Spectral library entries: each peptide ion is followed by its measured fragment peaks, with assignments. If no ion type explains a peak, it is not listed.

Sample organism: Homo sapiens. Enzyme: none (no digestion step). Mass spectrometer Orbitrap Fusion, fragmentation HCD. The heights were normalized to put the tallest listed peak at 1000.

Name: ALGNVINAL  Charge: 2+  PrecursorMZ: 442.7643
86.0963 [1000] <immonium L/I> | 87.0552 [89] <immonium N>
132.1019 [429] <y1> | 157.1336 [355] <a2>
158.0924 [78] <int(NA-CO)> | 172.0717 [128] <int(GN)>
185.1285 [190] <b2> | 186.0874 [127] <int(NA)>
203.1392 [194] <y2> | 228.1345 [65] <int(IN)>
242.1501 [32] <b3> | 271.1402 [114] <int(GNV)>
285.1561 [51] <int(LGN)> | 299.1717 [60] <y3-H2O>
300.1559 [54] <y3-NH3> | 317.1823 [127] <y3>
356.1928 [79] <b4> | 384.2243 [47] <int(LGNV)>
413.2399 [60] <y4-NH3> | 427.2668 [66] <a5>
430.2662 [123] <y4> | 433.7587 [41] <precursor-H2O++>
438.2347 [121] <b5-NH3> | 455.2616 [264] <b5>
540.3507 [28] <a6> | 551.3195 [72] <b6-NH3>
568.3453 [130] <b6> | 665.3616 [95] <b7-NH3>
682.3878 [168] <b7> | 700.3986 [44] <y7>
736.3986 [137] <b8-NH3> | 753.4246 [230] <b8>
How sure: firm, 99%